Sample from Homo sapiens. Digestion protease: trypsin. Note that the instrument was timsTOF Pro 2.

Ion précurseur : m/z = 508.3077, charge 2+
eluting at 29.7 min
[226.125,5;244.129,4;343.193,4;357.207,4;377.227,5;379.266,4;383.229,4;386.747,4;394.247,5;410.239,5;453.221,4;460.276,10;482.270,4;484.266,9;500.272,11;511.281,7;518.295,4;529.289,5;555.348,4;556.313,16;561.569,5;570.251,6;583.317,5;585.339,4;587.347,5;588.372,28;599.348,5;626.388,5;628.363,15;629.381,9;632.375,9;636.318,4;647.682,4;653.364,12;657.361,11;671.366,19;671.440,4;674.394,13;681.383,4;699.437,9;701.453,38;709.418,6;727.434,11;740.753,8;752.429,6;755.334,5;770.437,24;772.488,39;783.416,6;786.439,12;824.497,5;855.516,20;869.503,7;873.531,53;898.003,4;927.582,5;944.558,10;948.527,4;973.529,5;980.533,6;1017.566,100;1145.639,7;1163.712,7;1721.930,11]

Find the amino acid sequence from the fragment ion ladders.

The 2+ precursor at m/z 508.3077 corresponds to a neutral mass of 1014.601 Da.

For the y series, read from the C-terminus and start from water plus a proton (19.018):
y(n) 460.276: +441.258 = an unread stretch
y(n) 588.372: +128.096 = K
y(n) 701.453: +113.081 = L/I
y(n) 772.488: +71.035 = A
y(n) 873.531: +101.043 = T
y(n) 944.558: +71.027 = A
From the end of the y ladder to the whole peptide (MH+): 71.05 = A

Reading from the N-terminal end, the b series starts at a proton (1.007):
b(n) 244.129: +243.122 = a gap that could be D + K, or R + S
b(n) 671.366: +427.237 = an unread stretch
b(n) 770.437: +99.071 = V
b(n) 869.503: +99.066 = V
Step from the last b ion to MH+ less water: 128.09 = K

Joining the ladders at b 671.366 and y 460.276: 115.03 = D

Spectrum assigned to AATALKDVVK (calc. 1014.607 Da). These steps cannot tell L from I.

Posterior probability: 99%
Peak annotations: y4 at 460.276, y5 +K at 588.372, y6 +L at 701.453, y7 +A at 772.488, y7^2+ at 386.747, y8 +T at 873.531, y9 +A at 944.558, b3 +AAT at 244.129, b7 at 671.366, b8 +V at 770.437, b9 +V at 869.503, y8-18 at 855.516, b5-18 at 410.239, b7-18 at 653.364, b8-18 at 752.429, int(KDV) at 343.193